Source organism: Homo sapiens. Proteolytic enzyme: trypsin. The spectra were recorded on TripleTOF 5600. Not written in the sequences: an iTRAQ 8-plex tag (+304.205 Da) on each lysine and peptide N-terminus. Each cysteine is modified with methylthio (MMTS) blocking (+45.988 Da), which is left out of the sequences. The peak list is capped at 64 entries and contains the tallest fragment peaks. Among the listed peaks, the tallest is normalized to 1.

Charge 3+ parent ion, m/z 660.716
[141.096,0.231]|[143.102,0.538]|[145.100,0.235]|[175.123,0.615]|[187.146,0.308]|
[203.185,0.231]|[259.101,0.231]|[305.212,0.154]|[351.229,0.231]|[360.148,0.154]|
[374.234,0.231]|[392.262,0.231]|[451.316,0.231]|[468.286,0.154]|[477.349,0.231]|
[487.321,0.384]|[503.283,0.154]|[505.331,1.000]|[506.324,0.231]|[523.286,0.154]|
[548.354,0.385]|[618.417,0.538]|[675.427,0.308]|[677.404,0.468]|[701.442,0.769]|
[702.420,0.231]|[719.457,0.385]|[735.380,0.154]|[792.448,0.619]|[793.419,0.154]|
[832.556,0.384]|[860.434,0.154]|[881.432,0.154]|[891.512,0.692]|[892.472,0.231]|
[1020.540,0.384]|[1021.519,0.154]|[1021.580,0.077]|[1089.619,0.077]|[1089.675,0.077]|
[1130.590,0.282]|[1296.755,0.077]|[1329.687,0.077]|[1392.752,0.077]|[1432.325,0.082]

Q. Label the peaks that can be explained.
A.
175.123 → y1
548.354 → y4
677.404 → y5
891.512 → y7
1020.540 → y8
505.331 → b2
618.417 → b3
719.457 → b4
832.556 → b5
1130.590 → y9-H2O
487.321 → b2-H2O
701.442 → b4-H2O
305.212 → tag ion

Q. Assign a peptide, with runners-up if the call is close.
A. SLLTIQEVDEFLLR
Posterior probability: 0.99

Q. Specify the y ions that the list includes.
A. y1, y4, y5, y7 and y8.